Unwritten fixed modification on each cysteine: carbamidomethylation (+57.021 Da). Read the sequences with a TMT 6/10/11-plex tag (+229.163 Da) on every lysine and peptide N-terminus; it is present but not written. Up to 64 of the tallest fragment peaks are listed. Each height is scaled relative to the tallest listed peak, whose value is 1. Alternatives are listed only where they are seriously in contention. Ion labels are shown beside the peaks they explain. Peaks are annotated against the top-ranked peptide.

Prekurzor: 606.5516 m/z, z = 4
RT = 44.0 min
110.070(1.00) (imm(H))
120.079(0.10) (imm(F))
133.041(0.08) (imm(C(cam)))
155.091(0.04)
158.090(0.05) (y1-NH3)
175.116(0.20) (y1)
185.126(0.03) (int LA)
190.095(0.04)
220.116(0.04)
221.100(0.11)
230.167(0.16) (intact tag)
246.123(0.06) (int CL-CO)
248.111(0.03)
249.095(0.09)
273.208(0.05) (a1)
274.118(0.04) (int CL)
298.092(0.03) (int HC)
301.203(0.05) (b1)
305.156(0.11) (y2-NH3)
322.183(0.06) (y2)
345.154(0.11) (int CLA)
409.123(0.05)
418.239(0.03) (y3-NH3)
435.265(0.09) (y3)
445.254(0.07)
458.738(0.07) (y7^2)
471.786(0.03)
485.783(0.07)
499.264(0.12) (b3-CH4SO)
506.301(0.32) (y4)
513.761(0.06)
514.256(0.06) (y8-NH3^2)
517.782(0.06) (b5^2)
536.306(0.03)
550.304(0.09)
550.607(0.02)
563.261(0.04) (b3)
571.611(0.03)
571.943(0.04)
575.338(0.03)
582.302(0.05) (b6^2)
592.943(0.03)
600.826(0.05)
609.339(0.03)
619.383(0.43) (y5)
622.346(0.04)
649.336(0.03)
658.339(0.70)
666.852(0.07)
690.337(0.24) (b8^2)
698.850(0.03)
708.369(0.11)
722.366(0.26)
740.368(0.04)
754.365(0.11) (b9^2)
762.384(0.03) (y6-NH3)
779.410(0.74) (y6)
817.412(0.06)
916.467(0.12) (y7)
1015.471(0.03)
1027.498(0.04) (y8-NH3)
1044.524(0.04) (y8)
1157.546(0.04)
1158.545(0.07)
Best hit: AM(ox)DNKETDQHCLALFR
Confidence: confident
Mods: oxidation on M2; Chemical formula: C97[13C]8H169N27[15N]2O32S2; Precursor error: -15.1 ppm; Matched intensity: 66%; Cleavages seen: 12 of 15; Protein: Palmitoyl thioesterase CPT1C (Cpt1c, Q8BGD5); Taxon: Mus musculus; Observed mass: 2422.177 Da; Residues the ladder does not order: M2-D3, N4-K5, T7-D8

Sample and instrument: The origin of the sample is Mus musculus. Sample conditions: run type: fraction series; material: striatum; mixed conditions: vehicle + L-dopa and sitagliptin + L-dopa; fraction: fraction 01. The digest was prepared with trypsin. Instrument: Orbitrap Exploris 240 (fragmentation by HCD).